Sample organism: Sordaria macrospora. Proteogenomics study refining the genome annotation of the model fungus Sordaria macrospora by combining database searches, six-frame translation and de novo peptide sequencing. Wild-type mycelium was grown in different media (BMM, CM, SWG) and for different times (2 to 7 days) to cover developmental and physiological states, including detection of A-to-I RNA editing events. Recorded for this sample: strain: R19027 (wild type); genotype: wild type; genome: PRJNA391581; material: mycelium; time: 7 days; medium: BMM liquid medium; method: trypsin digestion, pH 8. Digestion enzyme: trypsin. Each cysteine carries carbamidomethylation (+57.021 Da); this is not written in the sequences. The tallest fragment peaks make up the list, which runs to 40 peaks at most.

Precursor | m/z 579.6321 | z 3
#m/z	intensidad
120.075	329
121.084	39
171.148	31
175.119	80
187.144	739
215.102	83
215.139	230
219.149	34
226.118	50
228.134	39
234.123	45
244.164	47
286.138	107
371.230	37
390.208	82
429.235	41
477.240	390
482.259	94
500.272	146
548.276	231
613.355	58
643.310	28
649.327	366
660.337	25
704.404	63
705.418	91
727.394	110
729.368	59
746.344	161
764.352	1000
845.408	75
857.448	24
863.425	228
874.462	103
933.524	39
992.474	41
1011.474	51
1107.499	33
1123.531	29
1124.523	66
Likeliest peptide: TIVDAINFVDTASSQR 99%
Theoretical neutral mass: 1735.8741 Da
Cleavages seen: 12 of 15
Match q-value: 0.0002
Protein: FAD/NAD(P)-binding domain-containing protein (SMACR_05687, A0A8S8ZW16)
Taxon: Sordaria macrospora
Observed mass: 1735.874 Da
Specificity: one end was not made by the enzyme
Order not fixed by the main ion series: T1-I2, V3-D4, S14-Q15
Annotation:
175.119 → y1
390.208 → y3
477.240 → y4
548.276 → y5
649.327 → y6
764.352 → y7
863.425 → y8
1124.523 → y10
215.139 → b2
429.235 → b4
500.272 → b5
613.355 → b6
727.394 → b7
874.462 → b8
746.344 → y7-H2O
845.408 → y8-H2O
992.474 → y9-H2O
1107.499 → y10-NH3
482.259 → b5-H2O
857.448 → b8-NH3
187.144 → a2
215.102 → internal-VD
228.134 → internal-IN
286.138 → internal-VDA